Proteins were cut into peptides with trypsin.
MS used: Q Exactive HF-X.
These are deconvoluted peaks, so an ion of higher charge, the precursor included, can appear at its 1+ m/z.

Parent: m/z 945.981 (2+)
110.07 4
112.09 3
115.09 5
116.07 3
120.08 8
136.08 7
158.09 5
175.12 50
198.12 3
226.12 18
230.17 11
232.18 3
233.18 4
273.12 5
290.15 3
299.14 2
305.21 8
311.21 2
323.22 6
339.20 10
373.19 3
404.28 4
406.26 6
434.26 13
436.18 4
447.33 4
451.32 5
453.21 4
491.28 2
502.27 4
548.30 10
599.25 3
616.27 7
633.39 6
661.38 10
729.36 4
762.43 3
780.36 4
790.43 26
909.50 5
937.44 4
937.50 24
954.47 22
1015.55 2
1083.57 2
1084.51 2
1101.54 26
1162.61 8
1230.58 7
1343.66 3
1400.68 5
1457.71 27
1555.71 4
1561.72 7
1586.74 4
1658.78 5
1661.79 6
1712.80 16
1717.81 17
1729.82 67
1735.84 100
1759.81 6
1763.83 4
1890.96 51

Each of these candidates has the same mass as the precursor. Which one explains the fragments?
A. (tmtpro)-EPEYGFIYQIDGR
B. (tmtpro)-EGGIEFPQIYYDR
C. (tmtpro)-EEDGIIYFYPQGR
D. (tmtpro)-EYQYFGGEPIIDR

B - (tmtpro)-EGGIEFPQIYYDR. How many b and y ions does each candidate match? 4 for A, 18 for B, 4 for C and 6 for D.

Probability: 99%
Matched peaks:
ion	m/z
prec	1890.96
y1	175.12
y12	1457.71
y8	1101.54
b5	790.43
b6	937.50
y7	954.47
internal PQ	226.12
b1	434.26
b3	548.30
internal PQI	339.20
b4	661.38
intact tag	305.21
b8	1162.61
immonium F	120.08
y9	1230.58
y4	616.27
immonium Y	136.08
a4	633.39
a1	406.26
y11	1400.68
a6	909.50
y1-NH3	158.09
y2-NH3	273.12
y5	729.36
y3-NH3	436.18
y3	453.21
internal PQIY	502.27
internal PQIYYD	780.36
y7-NH3	937.44
immonium R-NH3	112.09
a5	762.43
internal FPQ	373.19
y2	290.15
y10	1343.66
y4-NH3	599.25
internal PQ-CO	198.12
b2	491.28
y8-NH3	1084.51